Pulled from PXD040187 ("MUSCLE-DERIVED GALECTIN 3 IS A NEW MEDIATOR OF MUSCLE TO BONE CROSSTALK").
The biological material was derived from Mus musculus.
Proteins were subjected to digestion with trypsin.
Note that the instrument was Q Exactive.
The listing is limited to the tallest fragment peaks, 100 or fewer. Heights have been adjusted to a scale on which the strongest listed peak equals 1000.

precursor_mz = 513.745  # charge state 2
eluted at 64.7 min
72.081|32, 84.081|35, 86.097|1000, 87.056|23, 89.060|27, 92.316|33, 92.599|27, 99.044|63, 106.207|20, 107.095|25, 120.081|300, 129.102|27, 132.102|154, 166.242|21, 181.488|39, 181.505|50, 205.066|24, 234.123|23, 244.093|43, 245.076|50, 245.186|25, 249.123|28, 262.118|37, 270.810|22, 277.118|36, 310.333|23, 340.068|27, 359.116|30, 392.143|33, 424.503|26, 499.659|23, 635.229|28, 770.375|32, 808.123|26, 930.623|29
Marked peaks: 132.102: y1; 245.186: y2; 277.118: b2; 392.143: b3; 635.229: b5; 249.123: a2; 234.123: int NF-CO; 244.093: int EN; 245.076: int ED; 262.118: int NF; 86.097: L/I immonium; 87.056: N immonium; 120.081: F immonium
Ranking:
1. FEDENFIL: 70%
Observed mass: 1025.475 Da